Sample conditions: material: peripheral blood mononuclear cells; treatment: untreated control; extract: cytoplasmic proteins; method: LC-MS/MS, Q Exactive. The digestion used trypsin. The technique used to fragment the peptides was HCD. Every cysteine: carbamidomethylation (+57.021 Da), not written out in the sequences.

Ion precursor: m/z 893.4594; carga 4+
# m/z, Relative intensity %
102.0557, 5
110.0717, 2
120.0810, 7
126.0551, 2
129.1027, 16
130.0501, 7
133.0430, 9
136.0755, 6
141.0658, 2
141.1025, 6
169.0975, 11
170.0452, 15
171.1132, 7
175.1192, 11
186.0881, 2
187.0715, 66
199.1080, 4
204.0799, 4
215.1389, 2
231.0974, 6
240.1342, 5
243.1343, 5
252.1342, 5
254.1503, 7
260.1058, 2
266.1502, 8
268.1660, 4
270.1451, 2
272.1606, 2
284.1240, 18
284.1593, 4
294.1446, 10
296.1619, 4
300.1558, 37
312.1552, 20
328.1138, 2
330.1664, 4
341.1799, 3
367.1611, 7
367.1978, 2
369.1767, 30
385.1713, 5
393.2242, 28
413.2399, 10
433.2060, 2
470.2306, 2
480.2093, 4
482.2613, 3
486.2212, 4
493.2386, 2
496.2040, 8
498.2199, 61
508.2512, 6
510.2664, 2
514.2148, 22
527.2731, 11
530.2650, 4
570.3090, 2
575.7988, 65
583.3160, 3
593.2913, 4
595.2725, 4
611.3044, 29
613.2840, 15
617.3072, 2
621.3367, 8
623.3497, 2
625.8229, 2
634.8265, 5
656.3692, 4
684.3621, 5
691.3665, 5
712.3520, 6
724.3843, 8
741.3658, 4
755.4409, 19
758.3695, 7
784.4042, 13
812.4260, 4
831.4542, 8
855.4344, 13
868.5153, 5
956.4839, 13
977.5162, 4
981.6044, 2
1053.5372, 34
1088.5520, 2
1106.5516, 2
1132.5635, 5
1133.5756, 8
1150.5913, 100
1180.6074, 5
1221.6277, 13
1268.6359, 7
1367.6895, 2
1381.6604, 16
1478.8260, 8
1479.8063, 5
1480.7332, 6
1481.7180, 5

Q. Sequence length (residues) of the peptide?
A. The peptide has 34 residues.

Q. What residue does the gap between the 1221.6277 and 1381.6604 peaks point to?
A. The gap equals 160.0327 and corresponds to cysteine (C) with carbamidomethylation, which has a residue mass of 160.0306.

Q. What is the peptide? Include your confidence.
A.
1. [Gln->pyro-Glu]-QSLGELIGTLNAAKVPADTEVVCAPPTAYIDFAR (99%)

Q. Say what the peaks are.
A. 1150.5913 y10, 187.0715 internal GE, 575.7988 y10++, 498.2199 b5, 300.1558 internal LGE, 1053.5372 y9, 369.1767 b4, 611.3044 b6, 393.2242 y3, 514.2148 internal PADTE, 312.1552 b3, 284.1240 internal PAD, 1381.6604 y12, 613.2840 internal PADTEV, 956.4839 y8, 1221.6277 y11, 784.4042 y6, 855.4344 y7, 175.1192 y1, 169.0975 internal PA, 527.2731 y9++, 294.1446 b3-H2O, 413.2399 internal LGEL, 133.0430 immonium C(cam), 266.1502 internal APP, 724.3843 b7, 621.3367 y5, 1478.8260 b15, 120.0810 immonium F, 171.1132 internal LG, 254.1503 internal IGT-H2O, 1480.7332 y13, 508.2512 y4, 141.1025 internal PA-CO, 136.0755 immonium Y, 231.0974 internal TE, 252.1342 internal PTA-H2O, 385.1713 internal PADT, 102.0557 immonium E, 243.1343 internal EL, 199.1080 internal PT, 593.2913 b6-H2O, 480.2093 b5-H2O, 330.1664 internal TEV, 296.1619 internal PPT, 268.1660 internal VPA, 284.1593 a3, 530.2650 internal PPTAY, 341.1799 a4, 270.1451 internal PTA, 433.2060 internal PTAY, 186.0881 internal NA, 470.2306 y8-NH3++, 367.1978 internal APPT, 215.1389 internal TL, 272.1606 internal IGT, 260.1058 internal VC